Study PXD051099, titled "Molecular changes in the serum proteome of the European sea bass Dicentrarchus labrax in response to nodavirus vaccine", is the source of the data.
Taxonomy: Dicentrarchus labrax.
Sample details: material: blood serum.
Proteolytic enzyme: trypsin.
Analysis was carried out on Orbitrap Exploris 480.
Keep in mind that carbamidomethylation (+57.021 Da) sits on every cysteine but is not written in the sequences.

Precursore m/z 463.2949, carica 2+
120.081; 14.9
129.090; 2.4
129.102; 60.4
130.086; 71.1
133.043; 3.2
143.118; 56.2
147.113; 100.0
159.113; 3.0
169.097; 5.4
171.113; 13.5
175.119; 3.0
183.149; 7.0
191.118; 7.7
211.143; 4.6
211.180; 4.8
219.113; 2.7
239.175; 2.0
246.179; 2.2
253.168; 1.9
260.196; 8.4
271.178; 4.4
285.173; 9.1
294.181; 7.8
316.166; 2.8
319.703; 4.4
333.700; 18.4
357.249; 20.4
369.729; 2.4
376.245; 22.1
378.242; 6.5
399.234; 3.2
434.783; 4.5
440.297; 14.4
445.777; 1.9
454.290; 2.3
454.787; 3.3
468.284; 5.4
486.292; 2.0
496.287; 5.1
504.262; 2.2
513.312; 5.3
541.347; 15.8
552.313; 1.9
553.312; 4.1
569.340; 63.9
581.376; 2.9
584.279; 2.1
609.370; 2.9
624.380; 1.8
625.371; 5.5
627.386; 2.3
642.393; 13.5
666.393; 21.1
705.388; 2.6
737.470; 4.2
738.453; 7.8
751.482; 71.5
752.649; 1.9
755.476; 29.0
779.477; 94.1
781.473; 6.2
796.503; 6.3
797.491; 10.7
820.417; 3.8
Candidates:
1. GLIREPLK (99%)
Modified residues: none
Molecular formula: C42H76N12O11
Theoretical neutral mass: 924.5757 Da
Precursor error: -0.4 ppm
Bonds covered: 7 of 7
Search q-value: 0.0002
Protein match: Serpin peptidase inhibitor, clade D (heparin cofactor), member 1 (serpind1, A0A8C4F9N2)
Species: Dicentrarchus labrax
Residues the ladder does not order: none
Assigned peaks: y1-H2O at 129.10, y1-NH3 at 130.09, a2 at 143.12, y1 at 147.11, b2 at 171.11, int. PL-CO at 183.15, int. PL at 211.14, y2 at 260.20, b5++ at 285.17, b6++ at 333.70, y3 at 357.25, y6-NH3++ at 369.73, y6++ at 378.24, int. IRE at 399.23, y7++ at 434.78, b4 at 440.30, precursor-H2O++ at 454.29, y4-H2O at 468.28, y4 at 486.29, int. IREP at 496.29, a5 at 541.35, b5-NH3 at 552.31, b5 at 569.34, y5-H2O at 624.38, y5-NH3 at 625.37, y5 at 642.39, b6 at 666.39, y6-H2O at 737.47, y6-NH3 at 738.45, a7 at 751.48, y6 at 755.48, b7 at 779.48